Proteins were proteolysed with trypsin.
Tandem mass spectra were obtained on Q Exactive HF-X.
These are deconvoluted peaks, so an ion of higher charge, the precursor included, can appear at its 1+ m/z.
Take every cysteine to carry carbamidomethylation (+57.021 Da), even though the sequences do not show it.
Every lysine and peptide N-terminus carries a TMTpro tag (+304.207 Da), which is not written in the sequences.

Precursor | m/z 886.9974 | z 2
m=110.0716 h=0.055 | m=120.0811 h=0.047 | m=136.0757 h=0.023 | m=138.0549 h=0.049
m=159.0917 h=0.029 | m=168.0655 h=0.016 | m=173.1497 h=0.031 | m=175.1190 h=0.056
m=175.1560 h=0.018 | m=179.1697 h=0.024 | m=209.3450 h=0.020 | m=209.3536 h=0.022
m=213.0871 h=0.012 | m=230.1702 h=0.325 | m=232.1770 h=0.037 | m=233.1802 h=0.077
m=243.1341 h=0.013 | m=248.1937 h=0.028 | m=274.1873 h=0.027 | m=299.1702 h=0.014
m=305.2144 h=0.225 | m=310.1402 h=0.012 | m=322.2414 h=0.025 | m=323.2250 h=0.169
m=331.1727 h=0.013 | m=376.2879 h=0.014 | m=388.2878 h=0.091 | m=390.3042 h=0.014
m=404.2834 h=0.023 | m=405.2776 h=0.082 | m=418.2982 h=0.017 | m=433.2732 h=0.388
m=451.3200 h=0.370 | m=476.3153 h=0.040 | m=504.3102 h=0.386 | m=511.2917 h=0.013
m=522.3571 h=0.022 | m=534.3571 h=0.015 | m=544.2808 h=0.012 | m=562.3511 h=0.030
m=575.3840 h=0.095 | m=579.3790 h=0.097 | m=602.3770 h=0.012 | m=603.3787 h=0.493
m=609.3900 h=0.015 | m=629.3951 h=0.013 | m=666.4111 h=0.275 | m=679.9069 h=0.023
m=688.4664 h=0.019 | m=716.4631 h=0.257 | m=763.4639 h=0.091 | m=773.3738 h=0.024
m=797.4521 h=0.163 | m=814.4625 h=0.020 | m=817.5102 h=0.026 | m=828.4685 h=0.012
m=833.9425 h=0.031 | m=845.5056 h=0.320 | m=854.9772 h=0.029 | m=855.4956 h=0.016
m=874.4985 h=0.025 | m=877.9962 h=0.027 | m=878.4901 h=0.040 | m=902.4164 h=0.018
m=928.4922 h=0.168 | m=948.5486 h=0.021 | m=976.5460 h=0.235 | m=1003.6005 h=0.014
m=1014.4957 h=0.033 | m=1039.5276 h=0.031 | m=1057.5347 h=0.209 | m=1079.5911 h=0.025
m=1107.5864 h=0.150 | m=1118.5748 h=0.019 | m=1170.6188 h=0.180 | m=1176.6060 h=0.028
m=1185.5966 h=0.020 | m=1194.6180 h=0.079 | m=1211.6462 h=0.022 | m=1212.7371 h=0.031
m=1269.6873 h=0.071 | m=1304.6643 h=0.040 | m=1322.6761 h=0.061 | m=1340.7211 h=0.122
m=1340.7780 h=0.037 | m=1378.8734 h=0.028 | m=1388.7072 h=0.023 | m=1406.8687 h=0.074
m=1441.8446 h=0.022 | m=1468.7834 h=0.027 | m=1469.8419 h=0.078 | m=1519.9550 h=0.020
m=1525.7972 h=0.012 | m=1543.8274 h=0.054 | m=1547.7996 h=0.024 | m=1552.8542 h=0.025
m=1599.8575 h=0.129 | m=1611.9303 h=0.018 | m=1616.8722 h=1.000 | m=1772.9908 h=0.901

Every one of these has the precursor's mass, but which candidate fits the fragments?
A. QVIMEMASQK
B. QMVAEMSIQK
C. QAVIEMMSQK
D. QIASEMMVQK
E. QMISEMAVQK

C, sequence QAVIEMMSQK.

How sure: 99%
Peak assignments: [(243.1341, "int IE"), (305.2144, "cleaved tag"), (405.2776, "a1"), (433.2732, "b1"), (451.3200, "y1"), (476.3153, "a2"), (504.3102, "b2"), (562.3511, "y2-NH3"), (575.3840, "a3"), (579.3790, "y2"), (603.3787, "b3"), (666.4111, "y3"), (688.4664, "a4"), (716.4631, "b4"), (797.4521, "y4"), (817.5102, "a5"), (845.5056, "b5"), (877.9962, "precursor-H2O^2+"), (878.4901, "precursor-NH3^2+"), (928.4922, "y5"), (948.5486, "a6"), (976.5460, "b6"), (1039.5276, "y6-H2O"), (1057.5347, "y6"), (1079.5911, "a7"), (1107.5864, "b7"), (1170.6188, "y7"), (1176.6060, "b8-H2O"), (1194.6180, "b8"), (1269.6873, "y8"), (1304.6643, "b9-H2O"), (1322.6761, "b9"), (1340.7211, "y9"), (1772.9908, "precursor")]